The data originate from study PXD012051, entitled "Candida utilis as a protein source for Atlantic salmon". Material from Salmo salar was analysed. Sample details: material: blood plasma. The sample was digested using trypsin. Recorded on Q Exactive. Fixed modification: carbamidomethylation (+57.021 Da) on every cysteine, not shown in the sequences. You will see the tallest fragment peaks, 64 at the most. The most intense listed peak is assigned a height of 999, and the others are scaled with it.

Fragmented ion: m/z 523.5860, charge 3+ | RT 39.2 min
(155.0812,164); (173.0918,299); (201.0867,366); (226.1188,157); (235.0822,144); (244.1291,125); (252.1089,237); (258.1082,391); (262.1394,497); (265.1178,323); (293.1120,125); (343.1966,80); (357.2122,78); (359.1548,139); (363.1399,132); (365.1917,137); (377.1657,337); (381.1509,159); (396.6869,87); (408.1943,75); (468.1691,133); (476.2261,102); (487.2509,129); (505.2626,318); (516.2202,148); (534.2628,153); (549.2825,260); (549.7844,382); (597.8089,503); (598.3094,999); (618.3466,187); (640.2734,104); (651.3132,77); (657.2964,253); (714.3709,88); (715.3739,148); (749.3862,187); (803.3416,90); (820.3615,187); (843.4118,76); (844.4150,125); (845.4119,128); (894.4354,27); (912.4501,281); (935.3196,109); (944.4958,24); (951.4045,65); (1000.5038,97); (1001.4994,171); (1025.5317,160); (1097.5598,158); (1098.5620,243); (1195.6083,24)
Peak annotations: 262.14 y2 | 377.17 y3 | 505.26 y4 | 618.35 y5 | 749.39 y6 | 912.45 y7 | 1025.53 y8 | 293.11 b2 | 657.30 b5 | 820.36 b6 | 951.40 b7 | 244.13 y2-H2O | 359.15 y3-H2O | 487.25 y4-H2O | 894.44 y7-H2O | 640.27 b5-NH3 | 803.34 b6-NH3 | 265.12 a2 | 357.21 int. IKD | 363.14 int. ENH-H2O | 365.19 int. NHL | 381.15 int. ENH | 408.19 int. LYM
Sequence: YENHLYMIKDDK - 99%
Modifications: none
Calculated mass: 1567.7341 Da
Intensity explained: 40%
Organism: Salmo salar
Observed mass: 1567.736 Da
Order taken from the database: Y1-E2, N3-H4, D11-K12